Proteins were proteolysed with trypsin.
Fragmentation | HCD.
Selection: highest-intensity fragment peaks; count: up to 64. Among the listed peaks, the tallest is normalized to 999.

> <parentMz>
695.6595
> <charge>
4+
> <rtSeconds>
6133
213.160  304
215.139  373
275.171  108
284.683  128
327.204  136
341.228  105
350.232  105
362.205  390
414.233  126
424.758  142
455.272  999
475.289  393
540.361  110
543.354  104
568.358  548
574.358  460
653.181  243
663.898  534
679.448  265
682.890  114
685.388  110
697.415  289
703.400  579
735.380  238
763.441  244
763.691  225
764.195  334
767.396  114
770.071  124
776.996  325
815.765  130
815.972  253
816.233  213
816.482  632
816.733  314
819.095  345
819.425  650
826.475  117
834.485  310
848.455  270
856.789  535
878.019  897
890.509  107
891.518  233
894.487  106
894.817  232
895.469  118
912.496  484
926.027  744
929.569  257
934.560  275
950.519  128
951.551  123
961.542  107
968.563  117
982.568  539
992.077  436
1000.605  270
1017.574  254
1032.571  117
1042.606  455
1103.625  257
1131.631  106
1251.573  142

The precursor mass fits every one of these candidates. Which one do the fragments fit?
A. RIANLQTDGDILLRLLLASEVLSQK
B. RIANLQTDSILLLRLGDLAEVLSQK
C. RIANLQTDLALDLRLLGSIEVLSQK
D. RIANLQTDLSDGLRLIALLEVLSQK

Answer: D (RIANLQTDLSDGLRLIALLEVLSQK).

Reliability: 0.99
Ions assigned: 213.16 -> internal-VL; 275.17 -> y2; 284.68 -> b5^2; 341.23 -> b3; 362.21 -> y3; 455.27 -> b4; 475.29 -> y4; 540.36 -> a5; 568.36 -> b5; 574.36 -> y5; 685.39 -> y6-H2O; 703.40 -> y6; 777.00 -> y14^2; 816.48 -> y7; 878.02 -> y16^2; 890.51 -> b16^2; 894.49 -> b8-H2O; 895.47 -> b8-NH3; 912.50 -> b8; 926.03 -> b17^2; 929.57 -> y8; 934.56 -> y17^2; 982.57 -> b18^2; 992.08 -> y18^2; 1000.61 -> y9; 1042.61 -> y19^2; 1103.63 -> b20^2